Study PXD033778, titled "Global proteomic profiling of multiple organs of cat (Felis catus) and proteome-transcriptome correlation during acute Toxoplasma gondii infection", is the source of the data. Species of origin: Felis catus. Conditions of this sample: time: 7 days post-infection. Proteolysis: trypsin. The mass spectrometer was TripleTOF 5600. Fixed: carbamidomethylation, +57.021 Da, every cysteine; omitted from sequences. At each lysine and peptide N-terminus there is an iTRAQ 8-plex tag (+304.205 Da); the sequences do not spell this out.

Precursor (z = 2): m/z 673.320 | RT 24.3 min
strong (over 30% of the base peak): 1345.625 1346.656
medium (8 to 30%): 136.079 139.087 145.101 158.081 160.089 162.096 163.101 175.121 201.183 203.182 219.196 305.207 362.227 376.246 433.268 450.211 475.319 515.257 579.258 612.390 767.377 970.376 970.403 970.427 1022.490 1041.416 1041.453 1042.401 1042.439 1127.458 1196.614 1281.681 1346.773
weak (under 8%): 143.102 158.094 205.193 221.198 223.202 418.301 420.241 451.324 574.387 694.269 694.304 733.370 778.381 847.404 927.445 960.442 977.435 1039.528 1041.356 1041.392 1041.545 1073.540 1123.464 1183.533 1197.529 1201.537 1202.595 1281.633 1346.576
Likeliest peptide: AFEDEMSGR (probable, 90%)
Elemental formula: C49[13C]7H88N15[15N]O20S; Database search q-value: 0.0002; Species: Felis catus
Peak labels: y1-17 at 158.09, y1 at 175.12, b1 at 376.25, y4 at 450.21, y5 at 579.26, y6 at 694.27, b4 at 767.38, y8 at 970.40, prec at 1345.63